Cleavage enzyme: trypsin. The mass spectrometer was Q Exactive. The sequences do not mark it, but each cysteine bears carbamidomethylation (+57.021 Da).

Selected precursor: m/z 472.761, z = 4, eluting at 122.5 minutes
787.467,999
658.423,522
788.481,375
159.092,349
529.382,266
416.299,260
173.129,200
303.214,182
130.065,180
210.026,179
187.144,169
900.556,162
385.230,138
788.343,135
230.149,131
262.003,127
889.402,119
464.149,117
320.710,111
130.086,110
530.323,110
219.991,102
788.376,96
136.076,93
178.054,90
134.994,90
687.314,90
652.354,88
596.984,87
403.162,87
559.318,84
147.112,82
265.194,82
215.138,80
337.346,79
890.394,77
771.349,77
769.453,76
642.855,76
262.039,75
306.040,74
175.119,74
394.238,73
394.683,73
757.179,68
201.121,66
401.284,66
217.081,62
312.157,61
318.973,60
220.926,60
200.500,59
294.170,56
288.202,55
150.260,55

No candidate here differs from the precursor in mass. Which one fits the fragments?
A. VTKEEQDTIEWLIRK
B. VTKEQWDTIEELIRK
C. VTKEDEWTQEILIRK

B, that is, VTKEQWDTIEELIRK. Number of matched b and y ions: 7 for A, 11 for B and 7 for C.

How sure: 99%
Annotation: 787.467 [y6]; 658.423 [y5]; 159.092 [imm. W]; 529.382 [y4]; 416.299 [y3]; 173.129 [a2]; 303.214 [y2]; 187.144 [internal TI-CO]; 900.556 [y7]; 385.230 [y6-H2O^2]; 230.149 [internal TK]; 320.710 [y5-H2O^2]; 130.086 [y1-NH3]; 596.984 [y14^3]; 403.162 [internal WDT]; 147.112 [y1]; 265.194 [y4^2]; 215.138 [internal TI]; 769.453 [y6-H2O]; 642.855 [y10-H2O^2]; 394.238 [y6^2]; 201.121 [b2]; 217.081 [internal DT]